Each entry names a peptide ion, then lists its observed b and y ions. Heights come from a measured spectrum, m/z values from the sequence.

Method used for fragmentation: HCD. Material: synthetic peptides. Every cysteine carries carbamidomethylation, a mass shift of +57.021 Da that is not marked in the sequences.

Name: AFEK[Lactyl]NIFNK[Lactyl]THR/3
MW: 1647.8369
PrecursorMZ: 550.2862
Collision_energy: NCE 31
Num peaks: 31
156.593 1 y2(2+)
175.119 54 y1
207.116 6 y3(2+)
219.113 71 b2
307.174 7 y4(2+)
331.661 1 b5(2+)
348.155 9 b3
364.196 11 y5(2+)
388.203 2 b6(2+)
413.226 57 y3
437.730 25 y6(2+)
494.272 15 y7(2+)
518.759 1 b8(2+)
548.271 9 b4
551.294 35 y8(2+)
613.342 31 y4
618.817 1 b9(2+)
651.352 51 y9(2+)
662.314 7 b5
669.340 1 b10(2+)
715.873 41 y10(2+)
727.385 88 y5
775.398 8 b6
789.407 15 y11(2+)
874.453 100 y6
922.467 1 b7
987.537 24 y7
1036.510 1 b8
1101.580 39 y8
1301.696 1 y9
1337.674 1 b10

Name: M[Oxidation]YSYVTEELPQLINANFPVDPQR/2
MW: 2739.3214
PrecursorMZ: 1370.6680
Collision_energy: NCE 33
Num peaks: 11
175.119 22 y1
311.106 26 b2
398.138 7 b3
400.230 100 y3
660.270 6 b5
711.378 21 y6
858.447 6 y7
1157.570 11 y10
1270.654 9 y11
1608.849 52 y14
1721.933 6 y15

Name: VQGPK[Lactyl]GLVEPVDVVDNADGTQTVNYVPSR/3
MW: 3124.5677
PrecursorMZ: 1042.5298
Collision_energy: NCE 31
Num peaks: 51
175.119 7 y1
228.134 2 b2
262.151 2 y2
285.156 2 b3
311.171 1 y5(2+)
359.204 100 y3
368.193 1 y6(2+)
382.208 1 b4
458.272 19 y4
468.251 1 y8(2+)
490.774 1 b9(2+)
539.301 1 b10(2+)
582.325 6 b5
621.336 7 y5
639.346 3 b6
646.348 2 b12(2+)
695.882 1 b13(2+)
735.378 25 y6
752.430 5 b7
834.447 7 y7
851.499 10 b8
868.416 1 y16(2+)
895.470 3 b17(2+)
935.495 8 y8
952.984 1 b18(2+)
980.541 17 b9
1063.553 5 y9
1077.594 1 b10
1096.047 1 b21(2+)
1138.046 1 y21(2+)
1146.571 1 b22(2+)
1164.601 2 y10
1176.662 4 b11
1187.580 1 y22(2+)
1196.106 1 b23(2+)
1221.622 7 y11
1291.689 5 b12
1334.659 1 b25(2+)
1336.649 7 y12
1372.691 1 y25(2+)
1390.758 1 b13
1407.686 1 y13
1432.719 1 b27(2+)
1489.826 1 b14
1521.729 1 y14
1604.853 1 b15
1636.756 5 y15
1718.896 1 b16
1735.825 1 y16
1789.933 1 b17
1949.920 1 y18

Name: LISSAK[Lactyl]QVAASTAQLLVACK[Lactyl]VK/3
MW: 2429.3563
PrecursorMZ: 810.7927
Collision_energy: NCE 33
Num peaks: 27
147.113 60 y1
227.175 100 b2
246.181 24 y2
314.207 25 b3
336.700 4 b6(2+)
400.729 9 b7(2+)
401.239 4 b4
446.297 65 y3
450.263 36 b8(2+)
472.277 19 b5
485.782 79 b9(2+)
521.301 74 b10(2+)
564.817 7 b11(2+)
615.340 3 b12(2+)
650.859 7 b13(2+)
672.393 37 b6
714.888 5 b14(2+)
771.430 33 b15(2+)
800.451 61 b7
899.520 92 b8
970.557 60 b9
1041.594 63 b10
1128.626 15 b11
1229.674 7 b12
1300.711 9 b13
1428.769 12 b14
1541.853 4 b15

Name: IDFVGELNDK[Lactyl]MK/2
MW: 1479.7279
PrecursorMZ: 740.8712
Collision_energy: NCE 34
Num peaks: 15
147.113 8 y1
229.118 43 b2
278.153 5 y2
376.187 34 b3
475.255 2 b4
478.269 18 y3
553.282 4 y9(2+)
593.296 11 y4
707.339 17 y5
820.423 22 y6
949.466 13 y7
1006.487 100 y8
1105.556 29 y9
1252.624 9 y10
1367.651 10 y11

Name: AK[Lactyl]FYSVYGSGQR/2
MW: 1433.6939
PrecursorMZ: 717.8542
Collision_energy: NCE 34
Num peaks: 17
175.119 15 y1
272.160 78 b2
303.178 1 y2
360.199 4 y3
419.229 29 b3
447.231 5 y4
504.252 22 y5
582.278 1 y10(2+)
582.292 1 b4
667.316 42 y6
669.324 3 b5
766.384 20 y7
768.393 1 b6
853.416 61 y8
1016.480 63 y9
1132.531 3 b10
1163.548 100 y10

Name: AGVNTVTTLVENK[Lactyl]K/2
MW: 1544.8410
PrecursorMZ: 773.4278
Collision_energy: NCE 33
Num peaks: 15
129.066 24 b2
147.113 90 y1
228.134 67 b3
342.177 29 b4
347.229 71 y2
443.225 53 b5
461.272 100 y3
542.293 14 b6
590.314 72 y4
643.341 10 b7
689.383 66 y5
744.389 20 b8
802.467 18 y6
903.515 25 y7
1004.562 52 y8

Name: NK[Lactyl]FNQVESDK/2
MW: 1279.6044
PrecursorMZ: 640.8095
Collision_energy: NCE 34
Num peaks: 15
147.113 19 y1
262.140 10 y2
315.166 81 b2
349.172 30 y3
462.235 15 b3
478.214 34 y4
576.278 2 b4
577.283 23 y5
583.788 4 y9(2+)
704.336 3 b5
705.341 13 y6
819.384 48 y7
966.453 100 y8
1019.479 6 b8
1166.569 3 y9

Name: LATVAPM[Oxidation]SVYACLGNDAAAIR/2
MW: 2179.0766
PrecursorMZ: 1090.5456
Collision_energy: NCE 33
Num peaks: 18
175.119 85 y1
185.128 53 b2
286.176 64 b3
288.203 14 y2
359.240 22 y3
385.245 20 b4
430.277 27 y4
456.282 12 b5
501.314 100 y5
616.341 11 y6
730.384 9 y7
787.402 88 b8
787.406 88 y8
900.490 48 y9
1120.571 11 b11
1393.685 31 b13
1393.689 31 y13
1450.707 44 b14

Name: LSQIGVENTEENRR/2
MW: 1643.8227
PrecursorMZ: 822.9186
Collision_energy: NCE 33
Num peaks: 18
175.119 100 y1
201.123 8 b2
329.182 52 b3
442.266 15 b4
445.263 29 y3
459.723 31 y7(2+)
574.306 12 y4
598.356 13 b6
602.289 22 y10(2+)
658.831 27 y11(2+)
722.861 33 y12(2+)
727.398 8 b7
766.377 46 y13(2+)
918.439 18 y7
1047.481 27 y8
1203.571 44 y10
1316.655 22 y11
1470.718 19 b13

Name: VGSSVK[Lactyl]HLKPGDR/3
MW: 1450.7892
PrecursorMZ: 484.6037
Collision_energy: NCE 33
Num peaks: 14
157.097 25 b2
175.119 59 y1
244.129 8 b3
411.733 21 y7(2+)
444.220 83 y4
511.791 22 y8(2+)
561.325 21 y9(2+)
572.315 36 y5
604.841 23 y10(2+)
648.357 34 y11(2+)
676.868 100 y12(2+)
685.399 31 y6
822.458 44 y7
1022.574 14 y8

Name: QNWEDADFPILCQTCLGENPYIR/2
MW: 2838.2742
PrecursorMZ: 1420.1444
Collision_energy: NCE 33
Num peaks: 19
175.119 41 y1
288.203 14 y2
451.266 6 y3
548.319 100 y4
662.362 61 y5
755.842 4 y12(2+)
791.405 15 y6
848.426 83 y7
917.453 14 y15(2+)
961.510 30 y8
990.987 10 y16(2+)
1121.541 42 y9
1222.589 41 y10
1350.647 31 y11
1510.678 77 y12
1623.762 65 y13
1736.846 9 y14
1833.899 88 y15
1980.967 8 y16